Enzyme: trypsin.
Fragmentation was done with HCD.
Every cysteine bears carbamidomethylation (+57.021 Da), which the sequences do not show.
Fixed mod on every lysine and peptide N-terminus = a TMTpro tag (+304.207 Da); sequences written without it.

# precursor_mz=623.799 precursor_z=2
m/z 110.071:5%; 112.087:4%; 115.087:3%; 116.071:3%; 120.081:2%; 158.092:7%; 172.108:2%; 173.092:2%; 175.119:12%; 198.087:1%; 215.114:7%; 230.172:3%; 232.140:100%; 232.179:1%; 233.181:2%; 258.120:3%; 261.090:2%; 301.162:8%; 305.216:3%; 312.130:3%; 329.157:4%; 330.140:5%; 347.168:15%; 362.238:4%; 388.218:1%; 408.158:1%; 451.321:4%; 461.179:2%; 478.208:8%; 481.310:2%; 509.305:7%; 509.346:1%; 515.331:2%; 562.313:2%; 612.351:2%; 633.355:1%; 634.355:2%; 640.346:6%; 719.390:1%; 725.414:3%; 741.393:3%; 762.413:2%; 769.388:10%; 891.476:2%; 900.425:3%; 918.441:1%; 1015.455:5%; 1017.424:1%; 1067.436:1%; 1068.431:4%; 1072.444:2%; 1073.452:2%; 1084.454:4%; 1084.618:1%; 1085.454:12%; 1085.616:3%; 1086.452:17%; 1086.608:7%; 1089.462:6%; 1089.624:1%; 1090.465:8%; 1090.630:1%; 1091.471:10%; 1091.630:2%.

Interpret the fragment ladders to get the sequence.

The 2+ precursor ion, m/z 623.799, has neutral mass 1245.583 Da.

The y ladder begins at 19.018 (water plus a proton) and is read from the C-terminus:
y1 175.119: +156.101 = R
y2 232.140: +57.021 = G
y3 347.168: +115.028 = perhaps D
y4 478.208: +131.040 = M
Final y -> MH+: 768.38 = a gap, not read here

b ladder (N-terminus first), start = proton (1.007):
b1 362.238: +361.231 = G with the terminal +304.21
b2 509.305: +147.067 = F
b3 640.346: +131.041 = M
b4 769.388: +129.042 = E
b5 900.425: +131.037 = M
b6 1015.455: +115.030 = perhaps D
The gap from the last b ion to the whole peptide (MH+, less water) is 213.13, which corresponds to a gap that may be G + R, or N + V (this step gives no order)

From these steps alone: GFMEM[115.030 Da]GR.

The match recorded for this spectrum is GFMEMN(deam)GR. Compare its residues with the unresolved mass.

115.030: N(deam), 115.027 by calculation
The peptide's calculated mass is 1245.581 Da.

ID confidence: confident
Fragment assignments:
112.09: imm R-NH3
120.08: imm F
158.09: y1-NH3
175.12: y1
215.11: y2-NH3
232.14: y2
261.09: int. ME
305.22: cleaved tag
329.16: y3-H2O
330.14: y3-NH3
347.17: y3
362.24: b1
408.16: int. FME
461.18: y4-NH3
478.21: y4
481.31: a2
509.31: b2
612.35: a3
640.35: b3
741.39: a4
769.39: b4
900.43: b5
1015.46: b6